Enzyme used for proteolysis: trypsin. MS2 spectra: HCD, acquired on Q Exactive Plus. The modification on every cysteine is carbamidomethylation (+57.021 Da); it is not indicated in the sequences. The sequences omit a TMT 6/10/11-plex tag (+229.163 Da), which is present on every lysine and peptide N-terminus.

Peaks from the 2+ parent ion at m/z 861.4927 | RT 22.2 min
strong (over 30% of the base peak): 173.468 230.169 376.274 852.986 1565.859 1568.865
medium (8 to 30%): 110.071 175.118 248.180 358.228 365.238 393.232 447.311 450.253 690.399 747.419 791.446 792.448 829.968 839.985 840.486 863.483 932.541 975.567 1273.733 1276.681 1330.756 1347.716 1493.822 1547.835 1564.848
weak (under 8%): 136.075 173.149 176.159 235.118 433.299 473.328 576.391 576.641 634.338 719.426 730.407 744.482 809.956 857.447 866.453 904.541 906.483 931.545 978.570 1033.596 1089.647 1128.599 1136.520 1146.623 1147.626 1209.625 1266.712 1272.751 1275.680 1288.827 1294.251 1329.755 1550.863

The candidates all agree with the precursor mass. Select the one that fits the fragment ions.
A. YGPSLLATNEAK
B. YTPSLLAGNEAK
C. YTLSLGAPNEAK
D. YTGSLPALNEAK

Answer: A
Counting the matched b and y ions gives 14 for A, 12 for B, 7 for C and 7 for D.

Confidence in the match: very strong
Annotated peaks:
m/z 136.075: imm Y
m/z 230.169: cleaved tag
m/z 365.238: a1
m/z 376.274: y1
m/z 393.232: b1
m/z 447.311: y2
m/z 450.253: b2
m/z 634.338: b4
m/z 690.399: y4
m/z 719.426: a5
m/z 747.419: b5
m/z 791.446: y5
m/z 852.986: precursor-NH3^2
m/z 931.545: b7
m/z 975.567: y7
m/z 1146.623: b9
m/z 1147.626: b9 iso1
m/z 1272.751: y10
m/z 1275.680: b10
m/z 1329.755: y11